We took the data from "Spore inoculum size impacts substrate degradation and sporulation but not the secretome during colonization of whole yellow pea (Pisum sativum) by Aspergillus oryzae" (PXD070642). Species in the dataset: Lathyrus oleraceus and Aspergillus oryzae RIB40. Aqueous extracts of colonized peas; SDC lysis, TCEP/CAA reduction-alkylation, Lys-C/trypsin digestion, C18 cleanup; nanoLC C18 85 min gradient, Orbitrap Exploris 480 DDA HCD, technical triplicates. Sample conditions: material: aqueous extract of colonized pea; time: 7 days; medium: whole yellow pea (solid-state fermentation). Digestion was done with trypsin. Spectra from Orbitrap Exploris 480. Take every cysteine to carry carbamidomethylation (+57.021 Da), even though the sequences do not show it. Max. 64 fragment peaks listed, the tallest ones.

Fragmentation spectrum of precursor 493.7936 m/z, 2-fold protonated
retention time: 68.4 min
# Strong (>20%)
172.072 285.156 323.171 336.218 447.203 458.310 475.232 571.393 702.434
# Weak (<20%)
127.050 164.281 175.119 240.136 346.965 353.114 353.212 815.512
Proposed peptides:
  GNLMLGILR, 0.99
Modified residues: none | Elemental formula: C43H79N13O11S | Error: -1.6 ppm | Intensity explained: 68% | Bonds covered: 5 of 8 | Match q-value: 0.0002 | Protein: glucan endo-1,3-beta-D-glucosidase (AO090003000923, Q2UK76) | Location: 576-584
Fragment annotation: 172.072 is b2 | 175.119 is y1 | 285.156 is b3 | 458.310 is y4 | 571.393 is y5 | 702.434 is y6 | 815.512 is y7